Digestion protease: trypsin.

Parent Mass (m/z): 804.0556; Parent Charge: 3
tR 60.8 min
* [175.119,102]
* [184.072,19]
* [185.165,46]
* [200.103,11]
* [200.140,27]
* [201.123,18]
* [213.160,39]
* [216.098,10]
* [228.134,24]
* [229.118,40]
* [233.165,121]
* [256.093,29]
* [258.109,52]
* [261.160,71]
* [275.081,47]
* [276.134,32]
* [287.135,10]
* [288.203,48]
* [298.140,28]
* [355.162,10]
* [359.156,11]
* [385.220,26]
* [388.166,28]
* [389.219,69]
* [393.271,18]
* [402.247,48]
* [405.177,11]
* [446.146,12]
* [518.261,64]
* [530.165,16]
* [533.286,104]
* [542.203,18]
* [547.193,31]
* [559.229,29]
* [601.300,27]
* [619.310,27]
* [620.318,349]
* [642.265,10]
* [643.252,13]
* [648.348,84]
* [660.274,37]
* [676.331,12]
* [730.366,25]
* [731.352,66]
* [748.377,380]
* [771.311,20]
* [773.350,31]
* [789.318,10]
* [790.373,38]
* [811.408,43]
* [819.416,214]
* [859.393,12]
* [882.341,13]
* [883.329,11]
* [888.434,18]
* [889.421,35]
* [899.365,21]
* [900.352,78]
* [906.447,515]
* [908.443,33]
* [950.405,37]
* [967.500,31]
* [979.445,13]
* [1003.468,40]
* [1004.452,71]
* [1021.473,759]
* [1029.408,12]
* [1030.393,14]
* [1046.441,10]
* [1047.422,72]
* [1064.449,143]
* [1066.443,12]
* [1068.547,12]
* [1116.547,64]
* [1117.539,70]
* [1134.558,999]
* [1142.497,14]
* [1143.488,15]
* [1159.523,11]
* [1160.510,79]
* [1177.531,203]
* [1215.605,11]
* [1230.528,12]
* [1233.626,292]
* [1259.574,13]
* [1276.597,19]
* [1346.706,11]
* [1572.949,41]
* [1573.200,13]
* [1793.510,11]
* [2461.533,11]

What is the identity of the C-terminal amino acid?
R, arginine.

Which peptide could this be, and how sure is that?
1. LFQETGNC[+57.0215]NLVIDSAQSMNIR: 0.99

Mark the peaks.
y(10) (1134.56) | y(9) (1021.47) | y(8) (906.45) | y(6) (748.38) | y(5) (620.32) | y(11) (1233.63) | y(7) (819.42) | b(10) (1177.53) | b(9) (1064.45) | a(2) (233.17) | y(4) (533.29) | y(1) (175.12) | b(10)-NH3 (1160.51) | b(9)-NH3 (1047.42) | b(2) (261.16) | y(9)-NH3 (1004.45) | y(10)-NH3 (1117.54) | b(3) (389.22) | y(6)-NH3 (731.35) | y(10)-H2O (1116.55) | b(4) (518.26) | internal QE (258.11) | y(2) (288.20) | y(3) (402.25) | internal NC[+57.0215] (275.08) | internal LV-CO (185.17) | y(9)-H2O (1003.47) | internal ID (229.12) | internal LV (213.16) | b(7) (790.37) | b(8) (950.41) | y(8)-NH3 (889.42) | internal FQ (276.13) | b(7)-NH3 (773.35) | internal C[+57.0215]NL (388.17) | b(5) (619.31) | b(5)-H2O (601.30) | internal NL-CO (200.14) | y(3)-NH3 (385.22) | y(6)-H2O (730.37) | internal NL (228.13) | b(11) (1276.60) | y(8)-H2O (888.43) | internal ID-CO (201.12) | b(11)-NH3 (1259.57) | b(6) (676.33) | internal GNC[+57.0215]N (446.15) | internal AQ (200.10) | y(11)-H2O (1215.61) | b(10)-H2O (1159.52) | internal FQE (405.18) | y(12) (1346.71) | internal QET (359.16) | b(9)-H2O (1046.44) | internal SAQ (287.14) | internal QS (216.10)

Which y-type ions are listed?
y1, y2, y3, y4, y5, y6, y7, y8, y9, y10, y11 and y12.

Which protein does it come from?
Fimbrin (FM, Q26574), residues 449 to 469; the same sequence is also encoded elsewhere (other genes: 1).

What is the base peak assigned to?
That peak, m/z 1134.558, is y(10): the last 10 residues (IDSAQSMNIR), charge 1+.

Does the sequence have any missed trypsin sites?
None.